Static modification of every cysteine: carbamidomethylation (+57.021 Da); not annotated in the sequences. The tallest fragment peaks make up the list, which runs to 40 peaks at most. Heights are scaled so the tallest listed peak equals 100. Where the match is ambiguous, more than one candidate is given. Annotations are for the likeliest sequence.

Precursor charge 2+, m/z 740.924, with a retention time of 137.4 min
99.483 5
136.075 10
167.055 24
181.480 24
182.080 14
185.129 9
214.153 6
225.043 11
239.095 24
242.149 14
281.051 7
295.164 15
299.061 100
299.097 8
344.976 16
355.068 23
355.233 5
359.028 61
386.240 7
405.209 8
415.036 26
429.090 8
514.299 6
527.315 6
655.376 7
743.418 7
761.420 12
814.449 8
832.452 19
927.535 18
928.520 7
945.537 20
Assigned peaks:
ion	m/z
imm Y	136.075
y1	182.080
b2	185.129
y2	295.164
internal LIQ	355.233
y3-H2O	405.209
b5-H2O	514.299
b7	761.420
b8-H2O	814.449
b8	832.452
b9	945.537
Candidate peptides:
#1 LATFVTQALIQLY [0.99]
PTMs: none
Theoretical neutral mass: 1479.8337 Da
Intensity explained: 23%
Bonds covered: 6 of 12
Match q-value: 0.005
Source protein: Exportin-7 (XPO7, Q9UIA9)
Observed mass: 1479.833 Da
Termini: one end was not made by the enzyme

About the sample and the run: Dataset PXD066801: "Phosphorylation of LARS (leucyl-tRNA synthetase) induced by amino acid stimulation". The sample derives from Homo sapiens. Experimental condition: strain: HEK293T; material: cells; genotype: overexpression of FLAG-tagged LARS; extract: anti-FLAG affinity purification, in-gel digest of LARS band. Digested with trypsin. Instrument: Orbitrap Eclipse.